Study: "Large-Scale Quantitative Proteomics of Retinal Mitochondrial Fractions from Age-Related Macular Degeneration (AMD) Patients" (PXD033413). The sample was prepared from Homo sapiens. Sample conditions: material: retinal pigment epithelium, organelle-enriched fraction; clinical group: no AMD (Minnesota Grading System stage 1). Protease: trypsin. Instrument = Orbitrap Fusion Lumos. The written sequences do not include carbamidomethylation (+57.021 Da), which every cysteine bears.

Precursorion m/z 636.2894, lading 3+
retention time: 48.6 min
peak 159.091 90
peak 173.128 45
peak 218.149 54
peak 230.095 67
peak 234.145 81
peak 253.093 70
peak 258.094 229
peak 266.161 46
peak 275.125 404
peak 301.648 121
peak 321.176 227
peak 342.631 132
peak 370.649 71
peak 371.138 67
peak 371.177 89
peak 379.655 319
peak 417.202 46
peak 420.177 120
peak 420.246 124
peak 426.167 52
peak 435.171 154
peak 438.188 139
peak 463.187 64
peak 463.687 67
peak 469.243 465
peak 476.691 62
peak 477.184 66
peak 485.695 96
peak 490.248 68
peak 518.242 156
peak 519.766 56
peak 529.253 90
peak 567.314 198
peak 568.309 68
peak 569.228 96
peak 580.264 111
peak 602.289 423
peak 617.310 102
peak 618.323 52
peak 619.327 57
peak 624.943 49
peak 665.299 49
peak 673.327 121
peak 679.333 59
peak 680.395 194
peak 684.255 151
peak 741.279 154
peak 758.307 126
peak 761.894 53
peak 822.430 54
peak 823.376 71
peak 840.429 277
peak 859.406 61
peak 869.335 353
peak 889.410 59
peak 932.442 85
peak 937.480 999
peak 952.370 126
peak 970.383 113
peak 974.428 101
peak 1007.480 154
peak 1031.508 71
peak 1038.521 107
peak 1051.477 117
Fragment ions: 234.145 [y2] | 275.125 [b2] | 321.176 [y3] | 342.631 [b5²⁺] | 371.138 [b6²⁺] | 371.177 [int. PCL] | 420.177 [b3-H2O] | 420.246 [y4] | 426.167 [b7-H2O²⁺] | 435.171 [b7²⁺] | 438.188 [b3] | 469.243 [y8²⁺] | 476.691 [b8-H2O²⁺] | 477.184 [b8-NH3²⁺] | 485.695 [b8²⁺] | 518.242 [int. PCLF] | 519.766 [y9²⁺] | 567.314 [y5] | 569.228 [b4] | 617.310 [int. PCLFV] | 680.395 [y6] | 684.255 [b5] | 741.279 [b6] | 840.429 [y7] | 869.335 [b7] | 937.480 [y8] | 952.370 [b8-H2O] | 970.383 [b8] | 1038.521 [y9]
Suggested sequence: HHYMDGQTPCLFVSSK (confidence 0.99)
PTMs: only the fixed ones; Chemical formula: C83H123N23O25S2; Monoisotopic mass: 1905.8502 Da; Error: -2.0 ppm; Backbone bonds with an ion: 13 of 15; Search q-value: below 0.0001; From protein: Mitochondrial Rho GTPase 2 (RHOT2, Q8IXI1); Protein's organism: Homo sapiens; Order not shown by the fragments: S15-K16
Likely also present: HHAAYVNNLNVTEEKYQEALAK/4 at m/z 636.32, with 218.149 [y2] | 417.202 [b4] | 580.264 [b5] | 679.333 [b6] | 822.430 [y7]